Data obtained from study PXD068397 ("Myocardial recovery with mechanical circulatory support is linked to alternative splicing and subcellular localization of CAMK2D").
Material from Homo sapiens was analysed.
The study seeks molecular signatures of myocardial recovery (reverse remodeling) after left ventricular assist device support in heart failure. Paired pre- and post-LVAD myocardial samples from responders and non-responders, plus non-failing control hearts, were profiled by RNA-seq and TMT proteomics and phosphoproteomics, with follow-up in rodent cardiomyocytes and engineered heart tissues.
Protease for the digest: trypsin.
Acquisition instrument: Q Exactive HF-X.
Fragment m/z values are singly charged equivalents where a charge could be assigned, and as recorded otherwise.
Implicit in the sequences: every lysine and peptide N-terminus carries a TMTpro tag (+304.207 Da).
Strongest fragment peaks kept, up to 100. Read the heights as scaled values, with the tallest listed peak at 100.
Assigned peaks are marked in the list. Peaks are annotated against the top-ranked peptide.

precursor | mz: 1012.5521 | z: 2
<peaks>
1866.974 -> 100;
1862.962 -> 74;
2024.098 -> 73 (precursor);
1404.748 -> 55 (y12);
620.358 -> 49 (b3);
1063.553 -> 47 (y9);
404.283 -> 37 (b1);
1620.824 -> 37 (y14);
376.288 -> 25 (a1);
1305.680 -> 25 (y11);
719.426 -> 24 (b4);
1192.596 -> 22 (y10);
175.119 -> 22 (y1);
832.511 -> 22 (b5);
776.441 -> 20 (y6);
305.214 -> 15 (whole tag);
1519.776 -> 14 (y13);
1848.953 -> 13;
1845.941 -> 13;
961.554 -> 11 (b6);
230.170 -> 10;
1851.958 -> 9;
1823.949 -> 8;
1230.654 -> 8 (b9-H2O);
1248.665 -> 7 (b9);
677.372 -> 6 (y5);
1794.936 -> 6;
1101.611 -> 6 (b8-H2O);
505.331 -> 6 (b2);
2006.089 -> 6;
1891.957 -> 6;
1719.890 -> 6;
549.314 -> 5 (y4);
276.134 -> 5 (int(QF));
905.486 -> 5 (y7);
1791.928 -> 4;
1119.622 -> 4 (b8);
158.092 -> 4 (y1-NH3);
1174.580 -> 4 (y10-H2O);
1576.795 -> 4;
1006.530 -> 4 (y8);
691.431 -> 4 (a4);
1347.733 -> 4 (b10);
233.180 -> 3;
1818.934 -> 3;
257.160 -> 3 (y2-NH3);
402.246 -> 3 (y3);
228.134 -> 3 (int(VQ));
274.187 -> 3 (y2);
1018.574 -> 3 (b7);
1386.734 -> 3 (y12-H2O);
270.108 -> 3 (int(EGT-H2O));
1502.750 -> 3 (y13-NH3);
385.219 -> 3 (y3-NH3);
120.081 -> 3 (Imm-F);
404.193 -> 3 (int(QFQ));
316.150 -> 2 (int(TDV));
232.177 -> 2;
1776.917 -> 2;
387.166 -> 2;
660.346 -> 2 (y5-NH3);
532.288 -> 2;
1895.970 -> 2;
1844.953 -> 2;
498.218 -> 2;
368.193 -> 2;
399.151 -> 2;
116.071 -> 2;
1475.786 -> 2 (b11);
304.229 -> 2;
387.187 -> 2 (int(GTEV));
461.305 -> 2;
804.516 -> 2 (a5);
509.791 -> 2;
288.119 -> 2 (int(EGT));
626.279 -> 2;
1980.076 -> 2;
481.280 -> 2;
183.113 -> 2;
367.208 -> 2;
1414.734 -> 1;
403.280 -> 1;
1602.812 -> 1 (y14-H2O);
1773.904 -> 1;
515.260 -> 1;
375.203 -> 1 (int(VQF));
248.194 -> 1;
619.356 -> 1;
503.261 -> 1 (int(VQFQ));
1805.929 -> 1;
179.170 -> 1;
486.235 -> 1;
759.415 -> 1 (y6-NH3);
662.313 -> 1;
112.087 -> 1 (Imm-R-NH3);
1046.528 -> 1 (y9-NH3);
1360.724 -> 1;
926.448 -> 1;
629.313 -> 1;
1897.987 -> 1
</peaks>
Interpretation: VTDVIEGTEVQFQVR
Probability: 99%
Also possible: none close
PTMs: only the fixed ones
Elemental formula: C83[13C]7H147N21[15N]2O29
Error: -0.7 ppm
Intensity explained: 66%
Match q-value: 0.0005
Source protein: Titin (TTN, Q8WZ42)
Location: 15172-15186
Organism: Homo sapiens
Order not fixed by the main ion series: none